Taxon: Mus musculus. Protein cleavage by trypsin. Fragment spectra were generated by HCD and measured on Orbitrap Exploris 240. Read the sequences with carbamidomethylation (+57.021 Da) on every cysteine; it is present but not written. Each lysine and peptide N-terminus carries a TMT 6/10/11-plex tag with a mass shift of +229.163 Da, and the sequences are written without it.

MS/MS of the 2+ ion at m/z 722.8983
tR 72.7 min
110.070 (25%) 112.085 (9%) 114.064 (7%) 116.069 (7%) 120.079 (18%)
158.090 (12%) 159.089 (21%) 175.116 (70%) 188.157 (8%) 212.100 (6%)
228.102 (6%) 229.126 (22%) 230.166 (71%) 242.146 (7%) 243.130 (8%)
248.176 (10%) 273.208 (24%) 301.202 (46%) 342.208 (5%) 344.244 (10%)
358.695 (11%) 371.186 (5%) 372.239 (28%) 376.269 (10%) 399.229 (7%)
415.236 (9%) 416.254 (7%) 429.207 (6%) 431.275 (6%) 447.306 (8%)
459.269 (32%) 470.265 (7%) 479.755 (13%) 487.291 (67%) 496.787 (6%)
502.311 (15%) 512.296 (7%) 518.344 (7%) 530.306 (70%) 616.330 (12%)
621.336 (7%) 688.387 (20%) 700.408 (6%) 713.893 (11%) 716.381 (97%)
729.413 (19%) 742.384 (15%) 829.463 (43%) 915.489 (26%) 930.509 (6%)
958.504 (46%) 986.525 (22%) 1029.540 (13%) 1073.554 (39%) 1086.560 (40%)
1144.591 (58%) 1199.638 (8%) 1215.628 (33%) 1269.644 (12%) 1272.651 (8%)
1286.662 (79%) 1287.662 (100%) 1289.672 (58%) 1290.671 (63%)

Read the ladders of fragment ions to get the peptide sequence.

The 2+ precursor at m/z 722.8983 corresponds to a neutral mass of 1443.782 Da.

For the y series, read from the C-terminus and start from water plus a proton (19.018):
y1 175.116: +156.098 = R
y? 416.254: +241.138 = perhaps L/I + Q (order unknown)
y? 487.291: +71.037 = A
y? 616.330: +129.039 = E
y? 729.413: +113.083 = L/I
y? 915.489: +186.076 = W
y? 986.525: +71.036 = A
y? 1073.554: +87.029 = S
y? 1144.591: +71.037 = A
Step from the final y ion to the whole peptide (MH+): 300.20 = A with the terminal +229.16

The b ions, taken from the N-terminus, build up from a proton (1.007):
b1 301.202: +300.195 = A with the terminal +229.16
b2 372.239: +71.037 = A
b3 459.269: +87.030 = S
b4 530.306: +71.037 = A
b5 716.381: +186.075 = W
b6 829.463: +113.082 = L/I
b7 958.504: +129.041 = E
b8 1029.540: +71.036 = A
b9 1086.560: +57.020 = G
b10 1199.638: +113.078 = L/I
Delta mass, final b ion to full peptide (MH+ minus water): 227.14 = perhaps A + R, or L/I + N, or Q + V (order unknown)

Joining the ladders at b 1199.638 and y 175.116: 71.04 = A

For the matched peptide, AASAWLEAGLAR, the calculated mass is 1443.804 Da. Note that the steps do not separate L from I.

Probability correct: 0.99
Identified fragments: 175.116 y1, 416.254 y4, 487.291 y5, 616.330 y6, 729.413 y7, 915.489 y8, 986.525 y9, 1073.554 y10, 1144.591 y11, 301.202 b1, 372.239 b2, 459.269 b3, 530.306 b4, 716.381 b5, 829.463 b6, 958.504 b7, 1029.540 b8, 1086.560 b9, 1199.638 b10, 158.090 y1-NH3, 229.126 y2-NH3, 342.208 y3-NH3, 399.229 y4-NH3, 470.265 y5-NH3, 512.296 b4-H2O, 273.208 a1, 344.244 a2, 431.275 a3, 502.311 a4, 688.387 a5, 930.509 a7, 713.893 prec-H2O(2+), 242.146 internal AGL, 243.130 internal LE, 371.186 internal LEAG, 429.207 internal WLE, 112.085 imm. R-NH3, 159.089 imm. W, 230.166 whole tag